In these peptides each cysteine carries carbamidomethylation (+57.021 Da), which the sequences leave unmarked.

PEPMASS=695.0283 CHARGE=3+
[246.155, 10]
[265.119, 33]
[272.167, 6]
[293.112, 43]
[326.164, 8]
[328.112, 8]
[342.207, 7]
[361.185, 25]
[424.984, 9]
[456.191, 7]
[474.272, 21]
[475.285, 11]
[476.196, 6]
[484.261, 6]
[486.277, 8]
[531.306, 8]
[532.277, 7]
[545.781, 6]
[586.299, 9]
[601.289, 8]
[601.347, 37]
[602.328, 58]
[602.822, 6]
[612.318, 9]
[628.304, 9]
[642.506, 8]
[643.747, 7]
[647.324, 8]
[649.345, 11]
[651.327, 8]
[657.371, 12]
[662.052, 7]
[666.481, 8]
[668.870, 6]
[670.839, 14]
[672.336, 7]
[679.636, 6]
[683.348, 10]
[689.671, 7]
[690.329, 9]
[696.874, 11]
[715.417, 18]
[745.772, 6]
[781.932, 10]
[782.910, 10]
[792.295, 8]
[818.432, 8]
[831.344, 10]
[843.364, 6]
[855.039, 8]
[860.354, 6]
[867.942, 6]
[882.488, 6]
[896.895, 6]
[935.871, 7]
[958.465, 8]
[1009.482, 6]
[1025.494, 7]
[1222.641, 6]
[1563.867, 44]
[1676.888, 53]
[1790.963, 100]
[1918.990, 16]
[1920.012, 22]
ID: YELDGLGLKDTYLQIN[Deamidated]AR
Confidence: firm
Next best: none in contention
Monoisotopic mass: 2082.0633 Da
Error: -0.1 ppm
Share of listed intensity explained: 41%
Backbone bonds with an ion: 10 of 17
Protein match: TonB-dependent receptor (CCNA_00210, A0A0H3C4Q2)
Species: Caulobacter vibrioides
Neutral mass: 2082.063 Da
Peak labels:
[246.155, 10] [y2+]
[265.119, 33] [a2+]
[272.167, 6] [unknown]
[293.112, 43] [b2+]
[326.164, 8] [unknown]
[328.112, 8] [unknown]
[342.207, 7] [unknown]
[361.185, 25] [y3+]
[424.984, 9] [unknown]
[456.191, 7] [unknown]
[474.272, 21] [y4+]
[475.285, 11] [unknown]
[476.196, 6] [unknown]
[484.261, 6] [unknown]
[486.277, 8] [unknown]
[531.306, 8] [unknown]
[532.277, 7] [unknown]
[545.781, 6] [unknown]
[586.299, 9] [unknown]
[601.289, 8] [unknown]
[601.347, 37] [unknown]
[602.328, 58] [y5+]
[602.822, 6] [y10-H2O++]
[612.318, 9] [unknown]
[628.304, 9] [unknown]
[642.506, 8] [unknown]
[643.747, 7] [unknown]
[647.324, 8] [unknown]
[649.345, 11] [unknown]
[651.327, 8] [unknown]
[657.371, 12] [unknown]
[662.052, 7] [unknown]
[666.481, 8] [unknown]
[668.870, 6] [unknown]
[670.839, 14] [unknown]
[672.336, 7] [unknown]
[679.636, 6] [unknown]
[683.348, 10] [unknown]
[689.671, 7] [unknown]
[690.329, 9] [unknown]
[696.874, 11] [y12++]
[715.417, 18] [y6+]
[745.772, 6] [unknown]
[781.932, 10] [y14++]
[782.910, 10] [unknown]
[792.295, 8] [unknown]
[818.432, 8] [unknown]
[831.344, 10] [unknown]
[843.364, 6] [unknown]
[855.039, 8] [unknown]
[860.354, 6] [unknown]
[867.942, 6] [unknown]
[882.488, 6] [unknown]
[896.895, 6] [unknown]
[935.871, 7] [unknown]
[958.465, 8] [unknown]
[1009.482, 6] [unknown]
[1025.494, 7] [unknown]
[1222.641, 6] [y10+]
[1563.867, 44] [unknown]
[1676.888, 53] [unknown]
[1790.963, 100] [y16+]
[1918.990, 16] [unknown]
[1920.012, 22] [y17+]

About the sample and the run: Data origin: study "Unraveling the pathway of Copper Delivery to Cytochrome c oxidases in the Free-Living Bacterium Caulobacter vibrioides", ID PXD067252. The origin of the sample is Caulobacter vibrioides NA1000. Sample conditions: strain: NA1000; material: whole cells. Digestion of the proteins employed trypsin. Data acquired on timsTOF Pro.